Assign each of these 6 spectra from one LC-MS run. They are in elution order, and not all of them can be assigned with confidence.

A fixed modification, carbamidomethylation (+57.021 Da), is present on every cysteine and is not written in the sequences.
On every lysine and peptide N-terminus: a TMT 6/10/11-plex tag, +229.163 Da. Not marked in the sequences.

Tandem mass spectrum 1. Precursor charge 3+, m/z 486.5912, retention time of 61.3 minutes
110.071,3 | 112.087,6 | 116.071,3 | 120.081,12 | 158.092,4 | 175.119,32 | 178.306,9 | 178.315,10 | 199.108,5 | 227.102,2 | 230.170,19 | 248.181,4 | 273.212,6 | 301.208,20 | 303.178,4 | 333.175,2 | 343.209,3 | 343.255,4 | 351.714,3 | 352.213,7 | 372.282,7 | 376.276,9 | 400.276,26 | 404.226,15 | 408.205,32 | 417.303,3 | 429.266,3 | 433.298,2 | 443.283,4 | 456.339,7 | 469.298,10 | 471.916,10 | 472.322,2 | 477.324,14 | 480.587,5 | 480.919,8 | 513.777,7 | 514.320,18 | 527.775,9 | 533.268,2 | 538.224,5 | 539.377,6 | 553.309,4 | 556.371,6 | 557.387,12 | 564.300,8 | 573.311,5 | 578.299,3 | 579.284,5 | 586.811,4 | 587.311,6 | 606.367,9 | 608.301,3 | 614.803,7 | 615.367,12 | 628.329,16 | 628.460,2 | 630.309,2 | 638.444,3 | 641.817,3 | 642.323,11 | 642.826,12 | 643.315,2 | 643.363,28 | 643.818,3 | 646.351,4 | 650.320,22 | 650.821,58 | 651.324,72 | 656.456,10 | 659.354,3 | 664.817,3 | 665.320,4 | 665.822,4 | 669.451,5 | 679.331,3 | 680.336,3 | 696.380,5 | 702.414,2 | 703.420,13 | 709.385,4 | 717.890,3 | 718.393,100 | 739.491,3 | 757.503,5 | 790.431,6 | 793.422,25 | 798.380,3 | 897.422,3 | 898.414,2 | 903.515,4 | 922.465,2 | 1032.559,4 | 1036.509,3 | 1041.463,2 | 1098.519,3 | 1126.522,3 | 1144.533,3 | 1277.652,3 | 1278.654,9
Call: AVNEFLETQR plus a sodium ion in place of a proton (+21.982 Da), site not determined (confidence 90%)
Identified fragments: 175.119 is y1; 408.205 is y6^2+; 643.363 is b4; 400.276 is b2; 650.320 is y5-H2O; 301.208 is b1; 230.170 is cleaved tag; 514.320 is b3; 404.226 is y3; 120.081 is Imm-F; 615.367 is a4; 480.919 is prec-NH3^3+; 372.282 is a2; 790.431 is b5; 273.212 is a1; 112.087 is Imm-R-NH3; 538.224 is y4-NH3; 480.587 is prec-H2O^3+; 579.284 is y9^2+; 158.092 is y1-NH3; 903.515 is b6; 303.178 is y2; 798.380 is y6-NH3; 1041.463 is y8-NH3

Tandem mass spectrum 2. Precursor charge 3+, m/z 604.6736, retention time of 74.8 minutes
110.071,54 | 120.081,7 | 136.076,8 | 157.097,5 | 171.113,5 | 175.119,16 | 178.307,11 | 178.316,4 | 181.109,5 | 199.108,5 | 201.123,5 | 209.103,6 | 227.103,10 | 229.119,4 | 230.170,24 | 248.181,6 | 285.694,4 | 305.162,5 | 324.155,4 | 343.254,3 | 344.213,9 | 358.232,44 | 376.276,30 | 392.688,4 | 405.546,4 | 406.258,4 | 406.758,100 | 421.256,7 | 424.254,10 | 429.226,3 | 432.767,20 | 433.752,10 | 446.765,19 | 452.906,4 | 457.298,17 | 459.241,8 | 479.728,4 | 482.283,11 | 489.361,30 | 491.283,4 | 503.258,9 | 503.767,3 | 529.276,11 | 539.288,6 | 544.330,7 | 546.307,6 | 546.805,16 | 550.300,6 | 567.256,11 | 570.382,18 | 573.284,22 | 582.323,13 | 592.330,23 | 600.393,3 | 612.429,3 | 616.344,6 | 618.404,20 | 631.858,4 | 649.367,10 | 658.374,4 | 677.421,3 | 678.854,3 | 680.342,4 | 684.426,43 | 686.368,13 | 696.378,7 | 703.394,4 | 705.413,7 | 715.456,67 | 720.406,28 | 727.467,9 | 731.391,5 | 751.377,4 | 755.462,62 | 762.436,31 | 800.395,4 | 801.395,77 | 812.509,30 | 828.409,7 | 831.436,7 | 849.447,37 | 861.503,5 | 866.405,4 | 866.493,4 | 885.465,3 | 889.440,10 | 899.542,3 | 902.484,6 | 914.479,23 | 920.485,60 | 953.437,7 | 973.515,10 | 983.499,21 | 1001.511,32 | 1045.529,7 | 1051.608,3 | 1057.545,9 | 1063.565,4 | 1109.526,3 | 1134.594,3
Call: NLLNAHAEAVEVFR (confidence 99%)
Identified fragments: 755.462 is b5; 920.485 is y8; 110.071 is Imm-H; 684.426 is b4; 849.447 is y7; 720.406 is y6; 230.170 is cleaved tag; 446.765 is b6^2+; 570.382 is b3; 457.298 is b2; 546.805 is b8^2+; 175.119 is y1; 582.323 is b9^2+; 482.283 is b7^2+; 529.276 is y9^2+; 649.367 is y5; 344.213 is b1; 1057.545 is y9; 727.467 is a5; 120.081 is Imm-F; 696.378 is b11^2+; 421.256 is y3; 831.436 is y7-H2O; 550.300 is y4; 305.162 is y2-NH3; 631.858 is b10^2+

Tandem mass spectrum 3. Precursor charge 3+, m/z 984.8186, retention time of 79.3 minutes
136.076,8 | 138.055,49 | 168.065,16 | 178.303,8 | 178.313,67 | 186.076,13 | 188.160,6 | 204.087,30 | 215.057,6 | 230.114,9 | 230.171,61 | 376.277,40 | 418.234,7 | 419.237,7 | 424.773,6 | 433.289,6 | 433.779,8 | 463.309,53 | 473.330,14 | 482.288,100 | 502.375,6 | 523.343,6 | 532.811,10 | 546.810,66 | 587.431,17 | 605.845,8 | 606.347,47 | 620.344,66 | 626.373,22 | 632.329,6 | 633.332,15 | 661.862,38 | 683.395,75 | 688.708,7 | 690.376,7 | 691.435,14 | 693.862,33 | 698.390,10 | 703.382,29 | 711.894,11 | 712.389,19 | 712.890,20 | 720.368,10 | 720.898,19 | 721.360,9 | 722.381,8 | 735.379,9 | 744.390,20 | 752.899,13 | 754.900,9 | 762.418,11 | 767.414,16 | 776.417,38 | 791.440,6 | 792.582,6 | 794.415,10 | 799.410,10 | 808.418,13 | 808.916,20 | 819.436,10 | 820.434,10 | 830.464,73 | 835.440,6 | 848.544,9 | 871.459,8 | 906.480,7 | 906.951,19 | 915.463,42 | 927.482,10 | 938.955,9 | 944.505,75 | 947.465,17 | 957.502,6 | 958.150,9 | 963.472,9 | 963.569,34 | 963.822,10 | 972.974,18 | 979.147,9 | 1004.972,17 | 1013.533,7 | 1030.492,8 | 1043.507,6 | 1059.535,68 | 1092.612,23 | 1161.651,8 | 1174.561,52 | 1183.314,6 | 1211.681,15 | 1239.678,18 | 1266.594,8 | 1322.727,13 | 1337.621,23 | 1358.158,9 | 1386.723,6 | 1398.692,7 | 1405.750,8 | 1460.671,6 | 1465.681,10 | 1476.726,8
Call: KFNDEFM[Oxidation]TQYDN[Deamidated]NFGYSK (confidence 99%)
Identified fragments: 482.288 is b4^2+; 683.395 is y4; 944.505 is y6; 830.464 is y5; 1059.535 is y7; 546.810 is b5^2+; 620.344 is b6^2+; 230.171 is cleaved tag; 463.309 is y2; 1174.561 is y8; 376.277 is y1; 963.569 is b4; 693.862 is b7^2+; 1337.621 is y9; 1092.612 is b5; 626.373 is y3; 808.916 is b9^2+ 13C; 744.390 is b8^2+; 1239.678 is b6; 947.465 is b11^2+; 1004.972 is b12^2+; 587.431 is b1; 1211.681 is a6; 1322.727 is b7-CH4SO; 808.418 is b9^2+; 927.482 is y6-NH3; 799.410 is b9-H2O^2+; 1465.681 is y10; 230.114 is TQ internal; 848.544 is b3; 938.955 is b11-NH3^2+; 979.147 is prec-NH3^3+; 735.379 is b8-H2O^2+; 1476.726 is prec^2+; 136.076 is Imm-Y; 1386.723 is b7; 424.773 is b3^2+

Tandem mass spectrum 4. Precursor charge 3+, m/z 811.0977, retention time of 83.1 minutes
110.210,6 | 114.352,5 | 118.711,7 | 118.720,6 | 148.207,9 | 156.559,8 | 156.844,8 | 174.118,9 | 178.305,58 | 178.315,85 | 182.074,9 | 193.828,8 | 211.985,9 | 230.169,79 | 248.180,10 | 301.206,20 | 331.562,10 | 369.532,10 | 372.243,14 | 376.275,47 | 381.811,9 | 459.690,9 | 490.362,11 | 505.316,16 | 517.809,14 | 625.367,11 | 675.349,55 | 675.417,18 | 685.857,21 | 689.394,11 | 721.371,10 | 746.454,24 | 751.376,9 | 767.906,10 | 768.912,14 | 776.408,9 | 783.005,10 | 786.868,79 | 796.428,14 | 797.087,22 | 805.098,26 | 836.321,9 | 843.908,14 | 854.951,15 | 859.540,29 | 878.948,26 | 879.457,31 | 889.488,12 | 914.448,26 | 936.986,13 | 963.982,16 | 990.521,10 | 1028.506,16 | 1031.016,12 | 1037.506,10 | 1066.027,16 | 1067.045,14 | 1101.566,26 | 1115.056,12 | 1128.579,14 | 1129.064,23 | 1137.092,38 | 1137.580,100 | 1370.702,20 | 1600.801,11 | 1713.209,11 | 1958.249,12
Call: AATSDTLTAPYNDIAAVEK and a sodium ion in place of a proton (+21.982 Da), position not fixed by the fragments (confidence 90%)
Identified fragments: 230.169 is cleaved tag; 675.349 is b5; 376.275 is y1; 859.540 is y6; 805.098 is prec-H2O^3+; 746.454 is y5; 685.857 is y10^2+; 301.206 is b1; 1370.702 is y10; 675.417 is y4; 505.316 is y2; 1066.027 is y18^2+; 372.243 is b2; 889.488 is b7; 721.371 is y11^2+; 990.521 is b8

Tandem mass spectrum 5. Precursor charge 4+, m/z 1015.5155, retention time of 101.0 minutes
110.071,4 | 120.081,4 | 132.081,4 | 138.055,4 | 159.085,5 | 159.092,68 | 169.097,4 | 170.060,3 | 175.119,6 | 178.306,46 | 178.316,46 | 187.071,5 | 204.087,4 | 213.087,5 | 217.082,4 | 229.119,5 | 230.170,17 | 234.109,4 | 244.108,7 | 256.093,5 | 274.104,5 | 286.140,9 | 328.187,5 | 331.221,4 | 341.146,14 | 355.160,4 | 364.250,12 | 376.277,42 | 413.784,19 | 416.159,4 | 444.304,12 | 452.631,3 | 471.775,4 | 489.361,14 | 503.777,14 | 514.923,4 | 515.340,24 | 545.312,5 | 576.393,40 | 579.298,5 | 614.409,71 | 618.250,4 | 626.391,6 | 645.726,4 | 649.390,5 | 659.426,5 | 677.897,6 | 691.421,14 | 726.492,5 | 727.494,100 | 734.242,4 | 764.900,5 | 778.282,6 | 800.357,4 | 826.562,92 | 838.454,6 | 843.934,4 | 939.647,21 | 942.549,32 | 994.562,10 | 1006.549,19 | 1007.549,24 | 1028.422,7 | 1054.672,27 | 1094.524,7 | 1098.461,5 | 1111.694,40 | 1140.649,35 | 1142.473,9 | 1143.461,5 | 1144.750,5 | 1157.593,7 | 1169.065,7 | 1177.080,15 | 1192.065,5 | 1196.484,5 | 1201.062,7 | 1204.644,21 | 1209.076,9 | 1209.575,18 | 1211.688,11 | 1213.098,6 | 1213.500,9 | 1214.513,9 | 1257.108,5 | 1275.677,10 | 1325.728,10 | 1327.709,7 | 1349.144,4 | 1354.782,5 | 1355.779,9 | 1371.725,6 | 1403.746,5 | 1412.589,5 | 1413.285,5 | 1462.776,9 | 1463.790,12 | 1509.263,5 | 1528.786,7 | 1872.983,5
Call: TIAVIVLDGWGESAPDQYNCIHNAPTPAM[Oxidation]DSLK isolated at M+1 (confidence 40%) / TIAVIVLDGWGESAPDQYN[Deamidated]CIHNAPTPAM[Oxidation]DSLK (confidence 30%) / TIAVIVLDGWGESAPDQYNCIHN[Deamidated]APTPAM[Oxidation]DSLK (confidence 20%) / TIAVIVLDGWGESAPDQ[Deamidated]YNCIHNAPTPAM[Oxidation]DSLK (confidence 10%)
Identified fragments, assuming the first: 727.494 is b5; 826.562 is b6; 614.409 is b4; 159.092 is Imm-W; 376.277 is y1; 1111.694 is b9; 576.393 is y3; 1140.649 is y9-CH4SO; 942.549 is y7-CH4SO; 1054.672 is b8; 515.340 is b3; 1007.549 is y7 13C; 1204.644 is y9; 939.647 is b7; 1006.549 is y7; 1209.575 is y19^2+ 13C; 230.170 is cleaved tag; 1177.080 is y19-CH4SO^2+; 341.146 is PDQ internal; 691.421 is y4; 503.777 is y7^2+; 489.361 is y2; 444.304 is b2; 1211.688 is y10-CH4SO; 1275.677 is y10; 1325.728 is y11-CH4SO; 1209.076 is y19^2+; 286.140 is LDG internal; 1094.524 is y17-NH3^2+; 244.108 is GW internal; 1371.725 is y11-H2O; 778.282 is PDQYNC internal; 838.454 is y5; 187.071 is GE internal; 229.119 is LD internal; 274.104 is GES internal; 213.087 is PD internal; 256.093 is GES-H2O internal; 328.187 is VLD internal; 471.775 is y7-CH4SO^2+; 110.071 is Imm-H; 331.221 is b1; 169.097 is AP internal; 416.159 is DGWG internal; 618.250 is PDQYN internal; 217.082 is ES internal

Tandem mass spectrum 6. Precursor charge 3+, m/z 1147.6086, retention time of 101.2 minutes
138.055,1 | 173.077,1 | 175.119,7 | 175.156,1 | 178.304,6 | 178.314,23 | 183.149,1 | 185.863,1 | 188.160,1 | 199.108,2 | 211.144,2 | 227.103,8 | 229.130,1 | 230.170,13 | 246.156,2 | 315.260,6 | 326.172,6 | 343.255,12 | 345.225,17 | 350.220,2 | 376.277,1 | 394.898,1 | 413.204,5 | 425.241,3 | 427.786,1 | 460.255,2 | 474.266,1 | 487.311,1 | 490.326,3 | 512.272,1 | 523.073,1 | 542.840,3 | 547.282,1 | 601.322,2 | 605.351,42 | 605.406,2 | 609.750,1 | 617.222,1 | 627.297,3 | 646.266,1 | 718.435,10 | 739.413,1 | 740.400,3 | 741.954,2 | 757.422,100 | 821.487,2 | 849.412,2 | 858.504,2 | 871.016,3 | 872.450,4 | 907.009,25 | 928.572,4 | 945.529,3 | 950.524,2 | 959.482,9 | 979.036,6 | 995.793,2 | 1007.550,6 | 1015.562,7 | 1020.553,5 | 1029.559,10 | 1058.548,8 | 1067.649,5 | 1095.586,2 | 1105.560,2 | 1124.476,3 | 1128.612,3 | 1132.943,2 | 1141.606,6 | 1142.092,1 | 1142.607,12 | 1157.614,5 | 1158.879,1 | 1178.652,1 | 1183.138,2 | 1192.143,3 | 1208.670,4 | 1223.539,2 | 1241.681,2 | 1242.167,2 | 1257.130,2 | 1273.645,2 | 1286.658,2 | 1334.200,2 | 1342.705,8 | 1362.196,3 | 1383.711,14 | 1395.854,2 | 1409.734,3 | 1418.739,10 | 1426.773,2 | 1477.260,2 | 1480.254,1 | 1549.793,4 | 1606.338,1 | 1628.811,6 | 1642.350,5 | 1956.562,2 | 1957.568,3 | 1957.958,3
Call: LFDLPIRPTLSASGDSGTPEVVSDPLSDVAR (confidence 99%)
Identified fragments: 757.422 is y7; 605.351 is b3; 907.009 is b15^2+; 345.225 is y3; 1383.711 is y13; 230.170 is cleaved tag; 1142.607 is b20^2+; 343.255 is b1; 718.435 is b4; 1029.559 is b18^2+; 1418.739 is y28^2+; 959.482 is y9; 1058.548 is y10; 1342.705 is b24^2+; 227.103 is PE internal; 175.119 is y1; 315.260 is a1; 1628.811 is y16; 326.172 is DLP internal; 1141.606 is prec-H2O^3+; 979.036 is b17^2+; 1020.553 is b18-H2O^2+; 1067.649 is b7-NH3; 1157.614 is y11; 413.204 is SDPL internal; 872.450 is y8; 928.572 is b6; 1549.793 is y30^2+; 740.400 is y7-NH3; 1362.196 is y27^2+; 1409.734 is y28-H2O^2+; 542.840 is b7^2+; 490.326 is b2; 627.297 is PEVVSD internal; 1192.143 is b21^2+; 425.241 is PEVV internal; 950.524 is b16^2+; 1334.200 is b24-NH3^2+; 741.954 is b11^2+; 199.108 is PT internal; 460.255 is y4; 246.156 is y2; 1257.130 is y25^2+; 1241.681 is b22^2+; 1286.658 is y12; 1183.138 is b21-H2O^2+; 1395.854 is b10; 211.144 is LP internal; 183.149 is LP-CO internal; 739.413 is y7-H2O; 512.272 is PEVVS internal; 229.130 is y2-NH3; 547.282 is y5

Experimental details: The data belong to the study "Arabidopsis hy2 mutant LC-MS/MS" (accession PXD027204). Sample organism: Arabidopsis thaliana. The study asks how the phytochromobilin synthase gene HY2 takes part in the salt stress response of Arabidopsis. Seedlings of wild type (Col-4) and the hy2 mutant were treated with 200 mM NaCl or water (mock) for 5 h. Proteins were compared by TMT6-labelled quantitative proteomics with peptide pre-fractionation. Seedlings lysed in urea/SDS buffer, FASP digestion, TMT6 labelling, offline pre-fractionation on Ultimate 3000, nano-LC-MS/MS on Orbitrap Fusion Lumos with EASY-nLC; Proteome Discoverer 2.1 and Scaffold Q+. Enzyme: trypsin. The fragmentation method was HCD, and the measurements were made on Orbitrap Fusion Lumos.